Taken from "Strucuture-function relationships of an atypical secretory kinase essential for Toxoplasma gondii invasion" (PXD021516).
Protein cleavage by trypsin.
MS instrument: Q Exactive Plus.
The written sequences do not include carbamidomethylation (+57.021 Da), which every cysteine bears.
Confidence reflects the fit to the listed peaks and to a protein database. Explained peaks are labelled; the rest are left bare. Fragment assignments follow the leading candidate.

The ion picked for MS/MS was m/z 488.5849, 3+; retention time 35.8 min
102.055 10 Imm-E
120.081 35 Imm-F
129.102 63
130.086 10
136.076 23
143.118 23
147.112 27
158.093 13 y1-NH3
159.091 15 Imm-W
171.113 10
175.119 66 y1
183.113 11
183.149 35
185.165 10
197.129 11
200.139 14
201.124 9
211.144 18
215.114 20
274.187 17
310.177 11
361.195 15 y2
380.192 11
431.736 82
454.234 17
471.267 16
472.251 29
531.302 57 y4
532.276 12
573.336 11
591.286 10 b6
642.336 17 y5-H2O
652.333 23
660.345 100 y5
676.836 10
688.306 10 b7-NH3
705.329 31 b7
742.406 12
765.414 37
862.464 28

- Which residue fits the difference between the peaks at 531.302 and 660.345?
  Between the peaks lies a gap of 129.043, matching glutamate (E), for which the residue mass is 129.043.

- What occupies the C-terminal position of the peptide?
  Arginine [R].

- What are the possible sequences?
  SKGFGNNVEVAWR (secure, 99%)

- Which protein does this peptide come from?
  Micronemal protein 1 (MIC1, O00834), residues 166 to 178.

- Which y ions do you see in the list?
  y1, y2, y4 and y5.

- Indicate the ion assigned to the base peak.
  m/z 660.345: y5, the last 5 residues (EVAWR), charge 1+.

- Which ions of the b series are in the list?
  b6 and b7.